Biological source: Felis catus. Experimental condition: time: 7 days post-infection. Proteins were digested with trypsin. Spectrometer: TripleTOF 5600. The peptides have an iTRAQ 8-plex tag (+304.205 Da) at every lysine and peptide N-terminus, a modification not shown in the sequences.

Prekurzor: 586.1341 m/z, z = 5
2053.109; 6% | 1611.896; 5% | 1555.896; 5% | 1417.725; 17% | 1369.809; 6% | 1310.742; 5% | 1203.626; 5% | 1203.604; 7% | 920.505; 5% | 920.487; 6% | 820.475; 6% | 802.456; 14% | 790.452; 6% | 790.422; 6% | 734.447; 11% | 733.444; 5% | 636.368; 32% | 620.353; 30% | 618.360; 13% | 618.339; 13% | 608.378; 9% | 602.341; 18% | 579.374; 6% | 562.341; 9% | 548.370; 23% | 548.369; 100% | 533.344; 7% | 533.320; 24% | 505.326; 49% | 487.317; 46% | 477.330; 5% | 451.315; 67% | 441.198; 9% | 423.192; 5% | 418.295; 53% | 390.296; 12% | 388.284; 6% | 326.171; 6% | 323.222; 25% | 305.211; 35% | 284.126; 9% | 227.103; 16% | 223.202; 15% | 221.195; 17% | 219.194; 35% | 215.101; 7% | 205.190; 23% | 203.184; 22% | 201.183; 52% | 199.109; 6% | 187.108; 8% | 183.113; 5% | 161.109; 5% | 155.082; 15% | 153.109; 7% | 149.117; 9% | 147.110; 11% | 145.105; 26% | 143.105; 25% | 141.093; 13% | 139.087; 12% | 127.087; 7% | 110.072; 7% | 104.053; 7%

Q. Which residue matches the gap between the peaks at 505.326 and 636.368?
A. With a residue mass of 131.040, methionine (M) matches the gap of 131.042.

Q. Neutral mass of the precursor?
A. Applying (m/z − 1.00728) × 5 yields 2925.634 Da.

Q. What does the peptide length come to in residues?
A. 19 residues in total.

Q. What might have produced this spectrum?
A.
1. ISMPGFKGEGPEVDVNLPK - 99%

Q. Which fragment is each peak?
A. y(1) (451.315) | b(1) (418.295) | b(2) (505.326) | b(2)-H2O (487.317) | cleaved tag (305.211) | b(3) (636.368) | y(2) (548.370) | b(3)-H2O (618.360) | a(1) (390.296) | int. PGFK (734.447) | int. EGP (284.126) | int. PEVD (441.198) | a(3) (608.378) | imm. M (104.053) | int. PEV (326.171) | b(14) (2053.109) | b(7) (1369.809) | b(5) (790.452) | a(2) (477.330) | b(9) (1555.896)